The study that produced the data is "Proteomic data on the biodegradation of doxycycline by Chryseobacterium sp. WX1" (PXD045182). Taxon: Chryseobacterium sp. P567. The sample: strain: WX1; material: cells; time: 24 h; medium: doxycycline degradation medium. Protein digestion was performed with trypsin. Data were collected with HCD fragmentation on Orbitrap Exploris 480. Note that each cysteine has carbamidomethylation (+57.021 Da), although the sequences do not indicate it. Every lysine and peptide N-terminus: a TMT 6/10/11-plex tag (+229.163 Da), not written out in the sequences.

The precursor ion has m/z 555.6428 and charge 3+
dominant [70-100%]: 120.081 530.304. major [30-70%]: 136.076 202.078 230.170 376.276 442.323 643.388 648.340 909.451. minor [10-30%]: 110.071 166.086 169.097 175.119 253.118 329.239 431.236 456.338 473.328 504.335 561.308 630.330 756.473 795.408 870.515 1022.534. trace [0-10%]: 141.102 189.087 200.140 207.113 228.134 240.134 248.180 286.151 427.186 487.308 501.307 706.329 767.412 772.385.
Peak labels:
* 120.08 = imm F
* 530.30 = y4
* 648.34 = b4
* 643.39 = y5
* 909.45 = b6
* 230.17 = cleaved tag
* 795.41 = b5
* 561.31 = b3
* 630.33 = b4-H2O
* 431.24 = y3
* 175.12 = y1
* 756.47 = y6
* 870.52 = y7
* 1022.53 = b7
* 767.41 = a5
* 286.15 = y2-NH3
* 228.13 = NL internal
* 200.14 = NL-CO internal
Candidates:
1) TTESFNLIVQQR, confident
PTMs: only the fixed ones; Monoisotopic mass: 1663.9096 Da; Cleavages seen: 8 of 11; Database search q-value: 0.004; Precursor neutral mass: 1663.907 Da; Residues the ladder does not order: T1-E3